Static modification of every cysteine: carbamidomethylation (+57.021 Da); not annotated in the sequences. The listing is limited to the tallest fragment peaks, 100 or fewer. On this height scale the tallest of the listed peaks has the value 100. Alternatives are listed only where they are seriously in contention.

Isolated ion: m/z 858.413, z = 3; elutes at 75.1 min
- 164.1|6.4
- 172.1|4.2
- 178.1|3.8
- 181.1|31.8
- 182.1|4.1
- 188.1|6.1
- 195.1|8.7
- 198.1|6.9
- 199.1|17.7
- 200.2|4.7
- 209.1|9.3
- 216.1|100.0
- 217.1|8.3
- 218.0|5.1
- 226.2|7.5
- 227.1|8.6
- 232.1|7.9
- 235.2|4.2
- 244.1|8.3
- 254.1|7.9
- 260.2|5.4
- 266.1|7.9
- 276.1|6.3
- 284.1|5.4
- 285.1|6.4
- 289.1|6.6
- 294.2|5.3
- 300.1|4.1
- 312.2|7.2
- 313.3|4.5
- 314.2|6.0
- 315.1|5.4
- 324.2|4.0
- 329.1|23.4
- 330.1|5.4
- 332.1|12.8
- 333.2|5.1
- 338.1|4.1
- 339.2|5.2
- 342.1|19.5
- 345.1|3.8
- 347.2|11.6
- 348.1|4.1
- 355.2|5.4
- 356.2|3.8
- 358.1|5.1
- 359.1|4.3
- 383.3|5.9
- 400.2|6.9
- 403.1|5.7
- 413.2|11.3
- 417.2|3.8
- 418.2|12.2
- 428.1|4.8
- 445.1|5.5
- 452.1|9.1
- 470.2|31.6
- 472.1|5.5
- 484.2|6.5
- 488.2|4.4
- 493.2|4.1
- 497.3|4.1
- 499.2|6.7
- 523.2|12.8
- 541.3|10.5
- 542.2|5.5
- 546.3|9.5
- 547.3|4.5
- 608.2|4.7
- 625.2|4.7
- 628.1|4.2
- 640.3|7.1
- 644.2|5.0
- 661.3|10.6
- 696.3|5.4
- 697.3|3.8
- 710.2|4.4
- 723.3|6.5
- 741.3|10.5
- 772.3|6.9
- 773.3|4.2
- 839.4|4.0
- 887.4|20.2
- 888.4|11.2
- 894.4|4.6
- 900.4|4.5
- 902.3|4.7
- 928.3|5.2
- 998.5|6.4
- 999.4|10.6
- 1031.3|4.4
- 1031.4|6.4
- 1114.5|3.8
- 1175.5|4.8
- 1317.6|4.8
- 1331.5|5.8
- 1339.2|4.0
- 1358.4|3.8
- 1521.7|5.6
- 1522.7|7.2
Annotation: 216.1 (b2), 329.1 (b3), 887.4 (y8), 199.1 (b2-17), 418.2 (y4), 347.2 (y3), 888.4 (y8 iso1), 661.3 (y6), 546.3 (y5), 198.1 (b2-18), 188.1 (a2), 1521.7 (y14), 260.2 (y2), 1175.5 (y10), 1317.6 (y12), 547.3 (y5 iso1)
Call: SQLACGNLAHGFAACQPEDKASLK [almost certain]
Molecular formula: C108H173N33O36S2
Share of listed intensity explained: 31%
Protein match: Phosphogluconate dehydratase (edd, P0ADF7)
Protein's organism: Escherichia coli
Measured neutral mass: 2572.217 Da

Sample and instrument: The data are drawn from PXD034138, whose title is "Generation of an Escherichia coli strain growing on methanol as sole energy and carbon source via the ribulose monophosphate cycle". The specimen is from Escherichia coli. The sample: material: cells. Cleaved with trypsin. The peptides were measured on Orbitrap Fusion Lumos. Fragments were measured at unit resolution, so match them within 0.5 m/z.